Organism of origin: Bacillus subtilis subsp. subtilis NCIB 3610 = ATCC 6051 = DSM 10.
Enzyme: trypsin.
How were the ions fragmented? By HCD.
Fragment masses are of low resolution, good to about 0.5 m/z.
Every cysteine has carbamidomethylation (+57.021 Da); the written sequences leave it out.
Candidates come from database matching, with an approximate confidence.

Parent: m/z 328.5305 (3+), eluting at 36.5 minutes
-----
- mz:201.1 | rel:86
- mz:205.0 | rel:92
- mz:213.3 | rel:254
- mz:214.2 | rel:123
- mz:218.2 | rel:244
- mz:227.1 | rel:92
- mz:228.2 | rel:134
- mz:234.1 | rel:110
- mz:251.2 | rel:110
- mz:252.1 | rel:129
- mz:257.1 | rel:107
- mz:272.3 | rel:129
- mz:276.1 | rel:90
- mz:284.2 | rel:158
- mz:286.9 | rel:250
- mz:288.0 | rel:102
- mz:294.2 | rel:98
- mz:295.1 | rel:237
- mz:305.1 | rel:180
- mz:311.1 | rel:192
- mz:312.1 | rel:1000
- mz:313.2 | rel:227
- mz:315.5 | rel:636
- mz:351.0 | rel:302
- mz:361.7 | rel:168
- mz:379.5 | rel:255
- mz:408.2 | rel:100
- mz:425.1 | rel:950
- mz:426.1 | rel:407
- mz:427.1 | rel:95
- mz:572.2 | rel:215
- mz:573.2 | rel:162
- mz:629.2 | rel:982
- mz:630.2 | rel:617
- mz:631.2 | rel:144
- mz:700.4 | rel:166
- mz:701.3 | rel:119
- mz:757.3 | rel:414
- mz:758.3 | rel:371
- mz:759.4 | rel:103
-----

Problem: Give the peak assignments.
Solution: 312.1 -> y2 | 629.2 -> y5 | 425.1 -> y3 | 315.5 -> y5^2 | 757.3 -> y7 | 351.0 -> y6^2 | 286.9 -> y4^2 | 572.2 -> y4 | 700.4 -> y6 | 284.2 -> b3 | 408.2 -> y3-17 | 227.1 -> b2

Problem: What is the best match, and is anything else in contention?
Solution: LLGAGFLHR
Estimated probability: 99%

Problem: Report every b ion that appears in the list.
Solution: b2 and b3.

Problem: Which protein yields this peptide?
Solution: Uncharacterized HTH-type transcriptional regulator YhjH (yhjH, Q796S4), residues 89 to 97.

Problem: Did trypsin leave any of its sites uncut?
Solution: It has none.

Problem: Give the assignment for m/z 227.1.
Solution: At m/z 227.1: b2, corresponding to the first 2 residues (LL), charge 1+.